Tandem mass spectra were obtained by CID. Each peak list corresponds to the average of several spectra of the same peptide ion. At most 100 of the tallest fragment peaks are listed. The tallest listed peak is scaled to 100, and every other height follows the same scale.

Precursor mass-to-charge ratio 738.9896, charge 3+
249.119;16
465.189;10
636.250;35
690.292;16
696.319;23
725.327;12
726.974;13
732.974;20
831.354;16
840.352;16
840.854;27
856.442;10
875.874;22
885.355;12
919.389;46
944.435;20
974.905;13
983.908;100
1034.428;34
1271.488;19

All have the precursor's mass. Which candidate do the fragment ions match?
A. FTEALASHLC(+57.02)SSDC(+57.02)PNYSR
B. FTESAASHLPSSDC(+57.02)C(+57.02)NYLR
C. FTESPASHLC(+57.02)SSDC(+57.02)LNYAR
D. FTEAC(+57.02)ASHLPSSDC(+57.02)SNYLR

Answer: B
Series b and y, matched ions: 4 for A, 13 for B, 6 for C and 4 for D.

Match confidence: firm, 99%
Fragment ions: b2+ 249.119; b4+ 465.189; y10++ 636.250; y5+ 725.327; prec-H2O+++ 732.974; b8+ 831.354; y14++ 840.352; y14++ iso1 840.854; y15++ 875.874; y6+ 885.355; y16++ 919.389; b9+ 944.435; y17-H2O++ 974.905; y17++ 983.908; y18++ 1034.428; y10+ 1271.488